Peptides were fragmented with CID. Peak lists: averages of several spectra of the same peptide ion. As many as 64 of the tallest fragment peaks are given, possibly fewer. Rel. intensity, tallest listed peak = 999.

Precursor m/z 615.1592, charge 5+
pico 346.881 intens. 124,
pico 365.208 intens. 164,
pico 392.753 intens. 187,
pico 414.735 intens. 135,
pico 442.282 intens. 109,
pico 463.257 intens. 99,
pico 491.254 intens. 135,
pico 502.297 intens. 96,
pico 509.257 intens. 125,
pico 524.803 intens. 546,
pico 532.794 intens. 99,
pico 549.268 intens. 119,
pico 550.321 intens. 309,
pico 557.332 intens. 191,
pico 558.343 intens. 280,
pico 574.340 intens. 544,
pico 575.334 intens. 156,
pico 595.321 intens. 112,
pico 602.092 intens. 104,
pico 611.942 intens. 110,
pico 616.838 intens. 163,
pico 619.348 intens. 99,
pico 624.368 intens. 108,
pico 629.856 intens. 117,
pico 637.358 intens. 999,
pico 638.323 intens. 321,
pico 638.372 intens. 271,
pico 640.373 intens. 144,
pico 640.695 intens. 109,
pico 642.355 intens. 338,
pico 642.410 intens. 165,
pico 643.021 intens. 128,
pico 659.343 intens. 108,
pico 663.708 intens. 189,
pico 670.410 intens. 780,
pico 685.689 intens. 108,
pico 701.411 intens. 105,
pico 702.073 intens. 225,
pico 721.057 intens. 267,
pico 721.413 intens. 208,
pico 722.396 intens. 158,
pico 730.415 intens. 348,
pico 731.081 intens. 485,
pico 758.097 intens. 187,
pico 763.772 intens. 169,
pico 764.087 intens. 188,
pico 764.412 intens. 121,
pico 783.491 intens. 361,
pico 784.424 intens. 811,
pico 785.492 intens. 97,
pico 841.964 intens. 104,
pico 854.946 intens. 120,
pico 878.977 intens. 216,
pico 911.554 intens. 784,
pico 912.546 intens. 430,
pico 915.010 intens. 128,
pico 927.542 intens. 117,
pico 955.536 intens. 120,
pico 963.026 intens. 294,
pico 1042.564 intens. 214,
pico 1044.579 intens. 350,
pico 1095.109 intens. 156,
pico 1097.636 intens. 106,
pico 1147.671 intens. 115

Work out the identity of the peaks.
  365.208 y3+
  550.321 y5+
  637.358 y6+
  784.424 y7+
  878.977 y15++
  963.026 y17++
  642.355 y17+++
  721.057 y19+++
  557.332 b5+
  670.410 b6+
  783.491 b7+
  911.554 b8+
  524.803 b9++
  1147.671 b10+
  574.340 b10++
  663.708 b17+++
  701.411 b18+++
  1095.109 b19++
  730.415 b19+++
  619.348 y6-H2O+
  642.410 a6+
  638.372 y6+ isotope
  912.546 b8+ isotope

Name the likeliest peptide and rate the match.
RLTSVLIQHVPAFWRLALSVFSGKFAK (almost certain)